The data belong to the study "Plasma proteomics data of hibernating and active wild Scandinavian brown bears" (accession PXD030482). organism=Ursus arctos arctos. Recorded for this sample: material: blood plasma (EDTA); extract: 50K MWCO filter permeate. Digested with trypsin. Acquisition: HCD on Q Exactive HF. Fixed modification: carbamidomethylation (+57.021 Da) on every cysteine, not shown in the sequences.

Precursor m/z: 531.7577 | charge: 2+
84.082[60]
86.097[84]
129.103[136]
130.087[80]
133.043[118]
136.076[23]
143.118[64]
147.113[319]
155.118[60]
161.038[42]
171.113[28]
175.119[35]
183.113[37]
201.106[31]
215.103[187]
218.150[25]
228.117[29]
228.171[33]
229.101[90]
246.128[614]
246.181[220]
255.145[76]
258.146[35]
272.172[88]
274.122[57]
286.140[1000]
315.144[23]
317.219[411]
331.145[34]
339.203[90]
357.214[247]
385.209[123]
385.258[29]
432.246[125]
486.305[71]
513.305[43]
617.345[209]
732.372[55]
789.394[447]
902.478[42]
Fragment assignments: y1 = 175.119 | y2 = 272.172 | y3 = 385.258 | y4 = 486.305 | y5 = 617.345 | y6 = 732.372 | y7 = 789.394 | y8 = 902.478 | b2 = 274.122 | b3 = 331.145 | y2-NH3 = 255.145 | a1 = 133.043 | a2 = 246.128 | int. LGD = 286.140 | immonium L/I = 86.097
Putative peptide: CLGDMTLPR - very strong
Precursor mass error: +1.0 ppm | Cleavages seen: 8 of 8 | Neutral mass: 1061.501 Da